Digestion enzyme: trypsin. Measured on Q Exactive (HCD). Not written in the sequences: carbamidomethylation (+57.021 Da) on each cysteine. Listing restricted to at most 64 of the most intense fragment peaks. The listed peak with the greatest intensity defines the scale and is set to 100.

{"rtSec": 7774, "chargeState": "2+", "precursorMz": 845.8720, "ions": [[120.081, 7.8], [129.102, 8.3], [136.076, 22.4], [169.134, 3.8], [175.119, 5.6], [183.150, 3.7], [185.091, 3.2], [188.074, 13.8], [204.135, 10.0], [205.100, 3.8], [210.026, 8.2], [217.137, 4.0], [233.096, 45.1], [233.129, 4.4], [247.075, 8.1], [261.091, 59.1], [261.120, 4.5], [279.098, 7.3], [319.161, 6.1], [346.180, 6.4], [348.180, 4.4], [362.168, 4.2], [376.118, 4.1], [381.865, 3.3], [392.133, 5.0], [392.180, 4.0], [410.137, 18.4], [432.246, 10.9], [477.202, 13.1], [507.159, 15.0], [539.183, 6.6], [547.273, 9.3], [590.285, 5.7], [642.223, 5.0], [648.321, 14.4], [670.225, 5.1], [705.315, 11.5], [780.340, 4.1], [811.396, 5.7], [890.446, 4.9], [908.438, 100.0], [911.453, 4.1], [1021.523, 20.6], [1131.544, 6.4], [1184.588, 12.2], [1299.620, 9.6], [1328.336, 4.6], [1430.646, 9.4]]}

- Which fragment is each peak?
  {"204.14": "y2 +GK", "319.16": "y3 +N[Deamidated]", "432.25": "y4 +L", "547.27": "y5 +D", "648.32": "y6 +T", "908.44": "y8 +PY", "1021.52": "y9 +L", "1184.59": "y10 +Y", "1299.62": "y11 +D", "1430.65": "y12 +M", "261.09": "b2 +ME", "392.13": "b3 +M", "507.16": "b4 +D", "670.23": "b5 +Y", "129.10": "y1-H2O", "233.10": "a2", "642.22": "a5", "247.08": "int. MD", "279.10": "int. DY", "376.12": "int. EMD", "392.18": "int. DYL", "410.14": "int. MDY", "477.20": "int. PYTD", "539.18": "int. EMDY", "590.29": "int. PYTDL", "705.32": "int. PYTDLN[Deamidated]", "136.08": "immonium Y"}

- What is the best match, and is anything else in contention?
  MEMDYLPYTDLN[Deamidated]GK (confidence 0.99)

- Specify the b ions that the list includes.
  b2, b3, b4 and b5.

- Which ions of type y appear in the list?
  y2, y3, y4, y5, y6, y8, y9, y10, y11 and y12.